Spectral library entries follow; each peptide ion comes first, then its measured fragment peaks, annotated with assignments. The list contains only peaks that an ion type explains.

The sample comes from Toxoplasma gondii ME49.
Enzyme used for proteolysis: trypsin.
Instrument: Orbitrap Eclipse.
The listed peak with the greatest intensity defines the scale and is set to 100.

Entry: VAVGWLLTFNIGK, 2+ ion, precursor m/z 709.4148
120.080,22[imm. F]  129.102,9[y1-H2O]  143.118,30[a2]  147.113,8[y1]  159.091,19[imm. W]  171.113,58[b2]
199.180,13[internal LL-CO]  204.134,16[y2]  227.175,6[internal LL]  228.134,9[internal NI]  244.108,16[internal GW]  270.181,7[b3]
317.219,12[y3]  327.202,8[b4]  343.177,27[internal VGW]  357.190,14[internal GWL]  363.166,10[internal TFN]  414.215,16[internal AVGW]
431.263,18[y4]  476.251,11[internal LTFN]  485.287,12[a5]  513.287,7[b5]  578.330,25[y5]  598.370,5[a6]
626.372,6[b6]  679.379,56[y6]  774.449,6[y7-H2O]  792.462,80[y7]  905.547,95[y8]  1091.623,30[y9]
1148.648,100[y10]  1247.712,28[y11]  1318.760,9[y12]
Probability correct: 0.99

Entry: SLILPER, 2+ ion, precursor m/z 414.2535
86.096,64[imm. L/I]  112.087,1[imm. R-NH3]  158.092,2[y1-NH3]  173.128,100[a2]  175.119,30[y1]  199.108,2[internal PE-CO]
199.180,16[internal LI-CO]  201.123,32[b2]  227.103,5[internal PE]  227.175,5[internal LI]  287.135,2[y2-NH3]  304.162,2[y2]
314.207,7[b3]  383.204,2[y3-H2O]  384.188,21[y3-NH3]  401.215,58[y3]  496.286,2[y4-H2O]  497.272,4[y4-NH3]
514.299,56[y4]  627.383,93[y5]
Probability correct: 0.99

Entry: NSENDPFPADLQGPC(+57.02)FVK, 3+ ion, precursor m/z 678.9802
120.080,53[imm. F]  129.102,22[y1-H2O]  147.112,22[y1]  284.124,58[internal PAD]  397.208,13[internal PADL]  525.265,19[internal PADLQ]
560.196,17[b5]  616.311,33[y11^2+]  650.330,35[y5]  657.257,16[b6]  707.356,100[y6]  787.286,15[b7-NH3]
804.322,46[b7]  818.393,40[y7-NH3]  835.412,31[y7]  948.485,17[y8]  1063.528,42[y9]  1134.562,23[y10]
1231.613,51[y11]
Probability correct: 0.99

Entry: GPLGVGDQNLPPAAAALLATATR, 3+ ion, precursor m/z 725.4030
169.097,10[internal PA]  175.119,15[y1]  183.149,9[internal PL-CO]  185.127,8[internal AL]  211.144,7[internal PL]  240.133,7[internal PAA]
266.150,26[internal PPA]  268.165,7[b3]  311.172,10[internal PAAA]  337.188,27[internal PPAA]  347.205,12[y3]  396.264,8[a5]
408.226,29[internal PPAAA]  424.262,9[b5]  448.253,31[y4]  479.262,14[internal PPAAAA]  519.290,62[y5]  563.832,7[y12^2+]
596.306,7[b7]  612.362,89[y13^2+]  632.374,67[y6]  745.460,44[y7]  816.494,34[y8]  821.373,9[b9-NH3]
838.412,25[b9]  887.532,32[y9]  933.477,18[b10-H2O]  934.471,36[b10-NH3]  951.492,100[b10]  958.563,22[y10]
1029.603,17[y11]  1126.660,59[y12]  1223.710,26[y13]  1429.741,7[b16]
Probability correct: 0.98